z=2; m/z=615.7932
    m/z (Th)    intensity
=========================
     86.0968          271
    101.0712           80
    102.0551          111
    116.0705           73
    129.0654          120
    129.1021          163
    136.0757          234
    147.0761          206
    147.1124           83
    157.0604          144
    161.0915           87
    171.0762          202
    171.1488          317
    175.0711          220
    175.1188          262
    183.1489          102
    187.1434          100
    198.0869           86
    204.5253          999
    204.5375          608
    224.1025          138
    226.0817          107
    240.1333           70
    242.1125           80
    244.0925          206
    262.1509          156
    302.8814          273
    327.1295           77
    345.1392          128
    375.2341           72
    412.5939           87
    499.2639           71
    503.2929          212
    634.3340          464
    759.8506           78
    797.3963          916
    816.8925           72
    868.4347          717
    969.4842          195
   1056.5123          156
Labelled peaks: 175.12 is y1, 262.15 is y2, 375.23 is y3, 503.29 is y4, 634.33 is y5, 797.40 is y6, 868.43 is y7, 969.48 is y8, 1056.51 is y9, 175.07 is b2, 157.06 is b2-H2O, 244.09 is b3-H2O, 345.14 is b4-H2O, 147.08 is a2, 86.10 is L/I immonium, 101.07 is Q immonium, 136.08 is Y immonium
Top candidate: SSSTAYMQLSR
Estimated confidence: high
Lower-ranked matches: none in contention
Monoisotopic mass: 1229.5710 Da
Explained intensity: 53%
Bonds covered: 9 of 10
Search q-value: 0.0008
Residues whose order the peaks leave open: none

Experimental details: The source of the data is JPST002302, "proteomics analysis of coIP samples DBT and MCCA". The biological material was derived from Mus musculus. Experimental condition: treatment: IgG control pull-down. Protease for the digest: trypsin. The mass spectrometer used was Q Exactive, with HCD as the fragmentation method.